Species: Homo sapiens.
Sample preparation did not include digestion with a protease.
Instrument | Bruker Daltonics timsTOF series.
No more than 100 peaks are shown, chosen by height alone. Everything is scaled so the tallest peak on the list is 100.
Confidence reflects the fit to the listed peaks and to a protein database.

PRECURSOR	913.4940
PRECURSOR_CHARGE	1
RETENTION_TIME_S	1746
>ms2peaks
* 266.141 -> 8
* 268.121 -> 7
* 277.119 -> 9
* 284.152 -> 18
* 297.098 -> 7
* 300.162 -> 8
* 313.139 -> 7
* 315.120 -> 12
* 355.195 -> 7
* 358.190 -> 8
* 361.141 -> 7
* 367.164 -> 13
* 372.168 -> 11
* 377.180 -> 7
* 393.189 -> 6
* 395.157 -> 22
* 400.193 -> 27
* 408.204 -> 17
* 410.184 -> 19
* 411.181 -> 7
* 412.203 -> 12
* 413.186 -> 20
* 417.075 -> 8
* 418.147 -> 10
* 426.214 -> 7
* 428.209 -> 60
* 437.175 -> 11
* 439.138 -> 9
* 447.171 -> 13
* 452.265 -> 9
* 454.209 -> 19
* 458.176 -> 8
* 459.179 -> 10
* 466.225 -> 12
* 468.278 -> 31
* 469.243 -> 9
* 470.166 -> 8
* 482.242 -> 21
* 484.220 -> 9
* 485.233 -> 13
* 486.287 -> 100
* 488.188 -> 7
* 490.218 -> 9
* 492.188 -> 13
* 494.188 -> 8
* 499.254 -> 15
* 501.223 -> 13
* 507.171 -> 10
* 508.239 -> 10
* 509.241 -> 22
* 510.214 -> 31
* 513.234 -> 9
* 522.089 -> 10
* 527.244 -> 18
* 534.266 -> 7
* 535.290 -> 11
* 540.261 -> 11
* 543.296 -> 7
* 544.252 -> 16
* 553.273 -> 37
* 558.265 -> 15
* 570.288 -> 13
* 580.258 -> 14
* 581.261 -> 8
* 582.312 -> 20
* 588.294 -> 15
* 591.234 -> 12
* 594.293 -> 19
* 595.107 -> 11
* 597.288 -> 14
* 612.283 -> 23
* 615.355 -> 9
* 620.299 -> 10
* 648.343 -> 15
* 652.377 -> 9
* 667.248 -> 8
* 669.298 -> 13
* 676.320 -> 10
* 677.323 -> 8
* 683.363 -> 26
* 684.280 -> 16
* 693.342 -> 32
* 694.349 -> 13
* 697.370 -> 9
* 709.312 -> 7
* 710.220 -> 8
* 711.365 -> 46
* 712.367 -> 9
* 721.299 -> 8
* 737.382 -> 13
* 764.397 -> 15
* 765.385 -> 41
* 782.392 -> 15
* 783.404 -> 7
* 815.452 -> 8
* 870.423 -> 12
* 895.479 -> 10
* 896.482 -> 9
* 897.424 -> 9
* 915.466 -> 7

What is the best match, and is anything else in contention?
  LANEPSVAL	90%
  APATSPSVAL	5%

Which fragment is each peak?
y5 at 486.287, b4 at 428.209, b7 at 711.365, b8-17 at 765.385, b7-18 at 693.342, y5-18 at 468.278, a7 at 683.363, b6 at 612.283, b4-18 at 410.184, b6-18 at 594.293, PSV internal at 284.152, b8-18 at 764.397, b8 at 782.392, b7-18+i at 694.349, p-18 at 895.479, b5-17 at 508.239, b7+i at 712.367, p-18+i at 896.482, b4-17 at 411.181, b8+i at 783.404, PSVA internal at 355.195

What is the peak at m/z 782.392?
m/z 782.392 is due to b8, that is, the first 8 residues (LANEPSVA), charge 1+.

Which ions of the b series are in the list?
b4, b6, b7 and b8.

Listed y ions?
y5.

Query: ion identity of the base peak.
The annotation at m/z 486.287 is y5, which stands for the last 5 residues (PSVAL), charge 1+.